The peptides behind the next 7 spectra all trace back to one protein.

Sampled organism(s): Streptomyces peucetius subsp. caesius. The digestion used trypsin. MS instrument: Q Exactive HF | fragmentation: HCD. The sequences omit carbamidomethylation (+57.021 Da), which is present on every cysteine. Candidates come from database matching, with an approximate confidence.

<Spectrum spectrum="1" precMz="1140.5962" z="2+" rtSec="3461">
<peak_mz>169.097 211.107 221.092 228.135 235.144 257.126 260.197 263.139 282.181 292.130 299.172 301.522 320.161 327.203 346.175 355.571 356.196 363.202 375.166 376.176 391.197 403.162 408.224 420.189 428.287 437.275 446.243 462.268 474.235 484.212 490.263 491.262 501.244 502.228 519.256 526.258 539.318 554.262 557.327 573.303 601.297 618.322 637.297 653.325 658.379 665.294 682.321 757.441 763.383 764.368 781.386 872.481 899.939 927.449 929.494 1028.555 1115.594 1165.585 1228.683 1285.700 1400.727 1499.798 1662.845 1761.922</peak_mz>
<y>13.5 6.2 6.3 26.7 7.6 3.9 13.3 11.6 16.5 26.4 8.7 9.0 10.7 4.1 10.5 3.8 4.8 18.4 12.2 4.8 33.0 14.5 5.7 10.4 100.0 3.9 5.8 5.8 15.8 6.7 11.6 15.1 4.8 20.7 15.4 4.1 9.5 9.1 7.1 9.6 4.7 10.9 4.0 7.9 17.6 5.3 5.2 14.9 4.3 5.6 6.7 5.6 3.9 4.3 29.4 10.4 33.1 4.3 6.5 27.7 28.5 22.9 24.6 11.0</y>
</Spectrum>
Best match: VQAGYVYVDGLSVGDVTEPALK
How sure: 99%
Explained peaks:
ion	m/z
y4	428.287
y11	1115.594
internal AGYV	391.197
y9	929.494
y14	1400.727
y13	1285.700
b2	228.135
internal AGY	292.130
y16	1662.845
y15	1499.798
b5-NH3	502.228
y6	658.379
internal PAL	282.181
b5	519.256
a5	491.262
y7	757.441
internal PA	169.097
y2	260.197
internal YV	263.139
y17	1761.922
b6	618.322
internal GYV	320.161
internal QAGY	420.189
y10	1028.555
y5-H2O	539.318
b3	299.172
internal YV-CO	235.144
y5	557.327
b7	781.386
y12	1228.683
internal GY	221.092
b2-NH3	211.107
b7-NH3	764.368
y8	872.481
b5-H2O	501.244
b4	356.196
b6-NH3	601.297
b7-H2O	763.383
b11	1165.585
internal QAG	257.126

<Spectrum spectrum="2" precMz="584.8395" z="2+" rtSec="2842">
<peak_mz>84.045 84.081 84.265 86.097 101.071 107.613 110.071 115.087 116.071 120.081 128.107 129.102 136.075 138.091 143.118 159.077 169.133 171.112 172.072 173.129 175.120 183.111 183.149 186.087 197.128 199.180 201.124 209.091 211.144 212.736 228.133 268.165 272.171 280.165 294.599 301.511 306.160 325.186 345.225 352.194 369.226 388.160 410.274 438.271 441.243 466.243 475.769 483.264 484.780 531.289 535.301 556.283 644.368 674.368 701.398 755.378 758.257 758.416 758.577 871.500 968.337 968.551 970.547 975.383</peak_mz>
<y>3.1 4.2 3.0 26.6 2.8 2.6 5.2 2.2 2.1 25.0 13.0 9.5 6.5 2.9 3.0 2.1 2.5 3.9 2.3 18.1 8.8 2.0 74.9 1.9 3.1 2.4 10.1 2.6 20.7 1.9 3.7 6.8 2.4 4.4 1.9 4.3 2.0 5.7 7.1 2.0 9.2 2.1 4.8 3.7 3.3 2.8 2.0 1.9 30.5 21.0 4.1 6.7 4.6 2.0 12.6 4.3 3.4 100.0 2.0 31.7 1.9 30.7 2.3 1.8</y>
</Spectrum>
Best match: VTPLGGLGEIGR
How sure: 99%
Explained peaks:
ion	m/z
y8	758.416
internal PL-CO	183.149
y9	871.500
y10	968.551
y10++	484.780
L/I immonium	86.097
y5	531.289
internal PL	211.144
a2	173.129
y7	701.398
b2	201.124
y1	175.120
y3	345.225
internal PLG	268.165
internal PLGG	325.186
y6	644.368
b3-H2O	280.165
y11++	535.301
internal LG	171.112
internal PLGGL	438.271
internal LGG	228.133
E-H2O immonium	84.045
internal LG-CO	143.118
b2-H2O	183.111
y10-H2O++	475.769

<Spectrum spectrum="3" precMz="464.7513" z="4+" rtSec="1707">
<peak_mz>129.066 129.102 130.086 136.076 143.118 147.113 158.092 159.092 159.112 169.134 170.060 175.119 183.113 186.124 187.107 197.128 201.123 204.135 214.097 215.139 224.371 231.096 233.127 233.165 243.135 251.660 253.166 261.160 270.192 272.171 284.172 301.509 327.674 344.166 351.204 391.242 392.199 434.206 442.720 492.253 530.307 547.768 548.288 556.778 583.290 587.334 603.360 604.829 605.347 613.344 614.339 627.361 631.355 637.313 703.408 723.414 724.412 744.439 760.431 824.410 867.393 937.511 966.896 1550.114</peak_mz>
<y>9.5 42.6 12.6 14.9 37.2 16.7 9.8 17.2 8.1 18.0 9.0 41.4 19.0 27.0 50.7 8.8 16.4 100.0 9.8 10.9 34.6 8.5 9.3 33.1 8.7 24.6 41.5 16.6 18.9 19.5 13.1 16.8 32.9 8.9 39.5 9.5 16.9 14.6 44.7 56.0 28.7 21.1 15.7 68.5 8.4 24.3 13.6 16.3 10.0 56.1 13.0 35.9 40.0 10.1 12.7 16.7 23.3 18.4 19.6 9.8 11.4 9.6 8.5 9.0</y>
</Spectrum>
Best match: IRPYTLEVTEGHRER
How sure: 99%
Explained peaks:
ion	m/z
y9++	556.778
b5-H2O	613.344
y8++	492.253
y7++	442.720
b2-NH3	253.166
y1	175.119
b5	631.355
y5++	327.674
b4	530.307
y9-H2O++	547.768
b2	270.192
b6	744.439
y6++	392.199
Y immonium	136.076
y7-NH3++	434.206
a5	603.360
y5-NH3	637.313
y1-NH3	158.092

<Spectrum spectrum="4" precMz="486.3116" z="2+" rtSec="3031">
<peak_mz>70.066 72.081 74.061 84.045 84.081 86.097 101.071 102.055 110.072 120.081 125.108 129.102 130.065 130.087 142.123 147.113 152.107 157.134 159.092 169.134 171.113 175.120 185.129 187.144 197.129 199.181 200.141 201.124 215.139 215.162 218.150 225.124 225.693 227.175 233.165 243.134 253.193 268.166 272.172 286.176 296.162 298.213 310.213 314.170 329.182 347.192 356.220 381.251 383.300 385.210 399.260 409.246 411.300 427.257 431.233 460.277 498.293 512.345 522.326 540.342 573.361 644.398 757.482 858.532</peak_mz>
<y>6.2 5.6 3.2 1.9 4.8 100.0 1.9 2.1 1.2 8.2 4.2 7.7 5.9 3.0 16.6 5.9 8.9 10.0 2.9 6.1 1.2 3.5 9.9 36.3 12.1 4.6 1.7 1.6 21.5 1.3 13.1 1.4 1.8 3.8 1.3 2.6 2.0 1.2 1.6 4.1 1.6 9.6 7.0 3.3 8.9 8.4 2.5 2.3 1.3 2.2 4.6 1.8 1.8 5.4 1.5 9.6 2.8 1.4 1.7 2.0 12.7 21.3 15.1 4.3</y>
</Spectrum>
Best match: LTLALIEAK
How sure: 99%
Explained peaks:
ion	m/z
L/I immonium	86.097
a2	187.144
b2	215.139
y6	644.398
y7	757.482
y2	218.150
y5	573.361
b2-H2O	197.129
internal LA-CO	157.134
internal LA	185.129
internal LAL	298.213
y4	460.277
y3-H2O	329.182
y3	347.192
y1-H2O	129.102
b3-H2O	310.213
y1	147.113
internal ALIE	427.257
K-NH3 immonium	84.081
b4	399.260
internal LI-CO	199.181
y8	858.532
internal TLA	286.176
internal LI	227.175
internal IEA	314.170
T immonium	74.061
y1-NH3	130.087
internal IE	243.134
internal LIE	356.220
b4-H2O	381.251
E immonium	102.055
E-H2O immonium	84.045
internal LALI	411.300
y2-H2O	200.141
internal IEA-H2O	296.162
y2-NH3	201.124
b5	512.345
internal IE-H2O	225.124
internal TLA-H2O	268.166

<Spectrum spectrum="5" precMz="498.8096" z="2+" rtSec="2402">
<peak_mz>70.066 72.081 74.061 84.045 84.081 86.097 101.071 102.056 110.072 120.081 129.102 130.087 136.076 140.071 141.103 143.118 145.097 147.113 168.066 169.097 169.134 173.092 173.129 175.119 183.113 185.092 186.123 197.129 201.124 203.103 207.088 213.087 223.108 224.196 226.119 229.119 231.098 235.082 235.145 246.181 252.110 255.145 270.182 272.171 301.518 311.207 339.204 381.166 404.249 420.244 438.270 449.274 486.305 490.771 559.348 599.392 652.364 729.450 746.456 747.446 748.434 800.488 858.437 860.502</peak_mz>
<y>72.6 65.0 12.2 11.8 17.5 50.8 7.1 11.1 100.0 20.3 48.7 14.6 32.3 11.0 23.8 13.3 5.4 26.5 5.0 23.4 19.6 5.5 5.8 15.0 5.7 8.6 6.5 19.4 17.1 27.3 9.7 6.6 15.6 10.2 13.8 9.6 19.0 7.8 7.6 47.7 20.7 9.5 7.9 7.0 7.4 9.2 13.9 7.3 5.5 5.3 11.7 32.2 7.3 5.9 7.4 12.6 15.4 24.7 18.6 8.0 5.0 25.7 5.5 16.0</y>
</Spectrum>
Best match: VPAGLVVDVK
How sure: 99%
Explained peaks:
ion	m/z
P immonium	70.066
V immonium	72.081
L/I immonium	86.097
y1-H2O	129.102
y2	246.181
y9++	449.274
y1	147.113
y8	800.488
y7	729.450
a2	169.134
b2	197.129
K-NH3 immonium	84.081
y1-NH3	130.087
internal PAGL	339.204
internal PAG	226.119
b5	438.270
internal GLV	270.182
y5	559.348
Apparently also in the isolation window: HNFLTLPR (2+), giving y1 175.119, b2 252.110, y2 272.171, y4 486.305, y5 599.392, y6 746.456, y7 860.502

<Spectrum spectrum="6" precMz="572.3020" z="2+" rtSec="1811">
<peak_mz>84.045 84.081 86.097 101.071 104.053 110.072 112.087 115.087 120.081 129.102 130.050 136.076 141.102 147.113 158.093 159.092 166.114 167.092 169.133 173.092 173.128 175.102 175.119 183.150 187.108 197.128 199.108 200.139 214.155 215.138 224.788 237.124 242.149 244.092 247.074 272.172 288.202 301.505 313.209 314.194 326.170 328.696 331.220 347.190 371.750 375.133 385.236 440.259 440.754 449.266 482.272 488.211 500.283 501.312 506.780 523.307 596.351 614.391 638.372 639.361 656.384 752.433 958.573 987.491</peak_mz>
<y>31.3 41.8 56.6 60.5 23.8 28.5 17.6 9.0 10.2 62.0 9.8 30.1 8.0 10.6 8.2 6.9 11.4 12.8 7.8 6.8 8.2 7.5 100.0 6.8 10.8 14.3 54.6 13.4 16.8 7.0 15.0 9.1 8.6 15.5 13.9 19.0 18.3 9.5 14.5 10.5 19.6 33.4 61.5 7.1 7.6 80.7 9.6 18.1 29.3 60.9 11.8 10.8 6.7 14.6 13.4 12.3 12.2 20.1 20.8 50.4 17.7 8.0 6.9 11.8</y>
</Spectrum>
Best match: MDQLPLDRR
How sure: 99%
Explained peaks:
ion	m/z
y1	175.119
b3	375.133
y2	331.220
y7++	449.266
Q immonium	101.071
L/I immonium	86.097
y5-NH3	639.361
y5++	328.696
Q-NH3 immonium	84.045
y7-NH3++	440.754
M immonium	104.053
y5-H2O	638.372
internal PLD	326.170
y7-H2O++	440.259
y5	656.384
R-NH3 immonium	112.087
internal QL-CO	214.155
internal DQ	244.092
y2-H2O	313.209
b2	247.074
y8++	506.780
internal PLDR	482.272
y2-NH3	314.194
y6++	385.236
internal QL	242.149
y1-NH3	158.093

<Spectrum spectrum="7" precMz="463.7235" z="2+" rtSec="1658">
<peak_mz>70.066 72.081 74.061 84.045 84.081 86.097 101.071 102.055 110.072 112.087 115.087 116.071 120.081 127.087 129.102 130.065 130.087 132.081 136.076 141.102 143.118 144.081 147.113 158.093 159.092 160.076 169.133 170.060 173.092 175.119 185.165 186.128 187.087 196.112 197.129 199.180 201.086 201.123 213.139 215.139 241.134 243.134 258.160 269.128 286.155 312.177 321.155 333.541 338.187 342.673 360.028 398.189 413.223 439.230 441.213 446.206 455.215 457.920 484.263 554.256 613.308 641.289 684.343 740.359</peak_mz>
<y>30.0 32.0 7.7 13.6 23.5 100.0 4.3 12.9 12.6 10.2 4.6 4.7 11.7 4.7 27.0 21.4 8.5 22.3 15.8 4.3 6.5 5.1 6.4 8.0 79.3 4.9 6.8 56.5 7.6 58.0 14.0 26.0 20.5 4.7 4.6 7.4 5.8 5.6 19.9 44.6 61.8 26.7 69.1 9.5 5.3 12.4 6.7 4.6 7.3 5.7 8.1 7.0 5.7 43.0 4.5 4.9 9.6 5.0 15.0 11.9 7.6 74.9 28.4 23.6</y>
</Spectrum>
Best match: WVSDTYR
How sure: 99%
Explained peaks:
ion	m/z
W immonium	159.092
y5	641.289
a2	258.160
y1	175.119
y3	439.230
V immonium	72.081
y6	740.359
Y immonium	136.076
y4	554.256
R-NH3 immonium	112.087
y1-NH3	158.093
T immonium	74.061
y2-NH3	321.155
b2	286.155

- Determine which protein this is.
  Ribonuclease J (rnj, A0ABY6IG02).

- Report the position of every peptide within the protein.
  VTPLGGLGEIGR (21-32), LTLALIEAK (110-118), IRPYTLEVTEGHRER (124-138), MDQLPLDRR (176-184), VPAGLVVDVK (284-293), VQAGYVYVDGLSVGDVTEPALK (444-465), WVSDTYR (543-549).

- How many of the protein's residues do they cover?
  84 out of 561 residues (15%).